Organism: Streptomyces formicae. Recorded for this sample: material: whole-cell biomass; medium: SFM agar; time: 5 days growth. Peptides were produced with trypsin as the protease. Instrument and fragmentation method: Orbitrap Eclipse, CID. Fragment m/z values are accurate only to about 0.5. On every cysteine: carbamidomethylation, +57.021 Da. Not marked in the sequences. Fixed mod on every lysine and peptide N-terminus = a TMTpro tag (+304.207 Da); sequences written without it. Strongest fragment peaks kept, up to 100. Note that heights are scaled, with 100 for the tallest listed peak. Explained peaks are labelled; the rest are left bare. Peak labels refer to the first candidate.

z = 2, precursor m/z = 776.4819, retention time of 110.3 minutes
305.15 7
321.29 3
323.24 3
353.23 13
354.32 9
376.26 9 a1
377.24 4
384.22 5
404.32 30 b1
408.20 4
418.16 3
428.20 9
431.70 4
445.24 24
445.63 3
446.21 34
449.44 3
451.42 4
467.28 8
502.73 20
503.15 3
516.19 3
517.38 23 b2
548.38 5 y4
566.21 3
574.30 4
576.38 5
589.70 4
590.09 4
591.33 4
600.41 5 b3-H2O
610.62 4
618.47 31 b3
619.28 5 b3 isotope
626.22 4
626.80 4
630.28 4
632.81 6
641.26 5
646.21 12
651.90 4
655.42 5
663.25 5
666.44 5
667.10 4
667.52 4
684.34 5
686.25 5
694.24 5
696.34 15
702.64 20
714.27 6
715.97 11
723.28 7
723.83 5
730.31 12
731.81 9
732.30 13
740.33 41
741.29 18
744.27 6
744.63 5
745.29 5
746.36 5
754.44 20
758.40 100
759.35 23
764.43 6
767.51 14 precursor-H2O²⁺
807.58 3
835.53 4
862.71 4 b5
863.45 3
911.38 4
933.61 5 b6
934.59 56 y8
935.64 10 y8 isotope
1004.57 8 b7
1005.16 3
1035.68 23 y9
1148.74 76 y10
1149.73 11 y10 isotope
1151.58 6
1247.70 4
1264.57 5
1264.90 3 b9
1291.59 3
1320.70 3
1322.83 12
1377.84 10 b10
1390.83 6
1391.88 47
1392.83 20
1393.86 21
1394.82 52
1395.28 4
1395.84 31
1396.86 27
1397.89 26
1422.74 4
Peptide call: VLTPFAAFLIR
Conf.: 75%
Close rivals: VLTPFAAFLLR (confidence 25%)